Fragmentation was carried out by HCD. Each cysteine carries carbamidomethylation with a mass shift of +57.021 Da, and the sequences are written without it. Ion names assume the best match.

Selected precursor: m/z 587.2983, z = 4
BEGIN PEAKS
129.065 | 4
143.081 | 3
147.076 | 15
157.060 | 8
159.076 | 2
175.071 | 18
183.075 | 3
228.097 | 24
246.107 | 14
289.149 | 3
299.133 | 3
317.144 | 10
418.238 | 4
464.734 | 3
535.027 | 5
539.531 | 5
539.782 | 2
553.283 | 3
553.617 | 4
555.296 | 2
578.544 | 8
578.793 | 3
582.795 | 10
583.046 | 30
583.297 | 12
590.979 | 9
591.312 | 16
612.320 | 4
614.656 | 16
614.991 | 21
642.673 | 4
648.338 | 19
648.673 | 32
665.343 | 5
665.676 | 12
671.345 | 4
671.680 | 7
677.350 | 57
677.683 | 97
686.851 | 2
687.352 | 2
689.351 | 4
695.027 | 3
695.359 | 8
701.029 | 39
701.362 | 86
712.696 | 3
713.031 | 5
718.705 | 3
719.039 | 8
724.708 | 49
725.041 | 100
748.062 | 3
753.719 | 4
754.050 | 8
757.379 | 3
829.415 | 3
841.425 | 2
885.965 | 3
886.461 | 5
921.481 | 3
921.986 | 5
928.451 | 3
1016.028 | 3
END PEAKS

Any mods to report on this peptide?
Nope.

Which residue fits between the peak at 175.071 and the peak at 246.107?
The gap equals 71.036 and corresponds to alanine (A), which has a residue mass of 71.037.

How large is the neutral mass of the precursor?
The neutral mass is 2345.164 Da, from (m/z − 1.00728) × 4.

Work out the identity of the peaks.
143.081 (internal-AA), 147.076 (a2), 157.060 (b2-H2O), 159.076 (internal-SA), 175.071 (b2), 228.097 (b3-H2O), 246.107 (b3), 289.149 (a4), 299.133 (b4-H2O), 317.144 (b4), 418.238 (y4), 464.734 (y9++), 553.283 (y15+++), 553.617 (y15+++ 13C), 555.296 (y5), 582.795 (precursor-H2O++++), 583.046 (precursor-NH3++++), 583.297 (precursor-NH3++++ 13C), 590.979 (y16+++), 591.312 (y16+++ 13C), 612.320 (y6), 614.656 (y17+++), 614.991 (y17+++ 13C), 648.338 (y18+++), 648.673 (y18+++ 13C), 677.350 (y19+++), 677.683 (y19+++ 13C), 686.851 (y13++), 687.352 (y13++ 13C), 689.351 (b8), 695.359 (y7-H2O), 701.029 (y20+++), 701.362 (y20+++ 13C), 753.719 (y22+++), 754.050 (y22+++ 13C), 829.415 (y15++), 841.425 (y8), 885.965 (y16++), 886.461 (y16++ 13C), 921.481 (y17++), 921.986 (y17++ 13C), 928.451 (y9)

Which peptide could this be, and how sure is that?
SSAASTALERPSFLSQTGHGVSR - confident, 99%

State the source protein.
F-BAR domain only protein 1 (FCHO1, O14526), residues 591 to 613.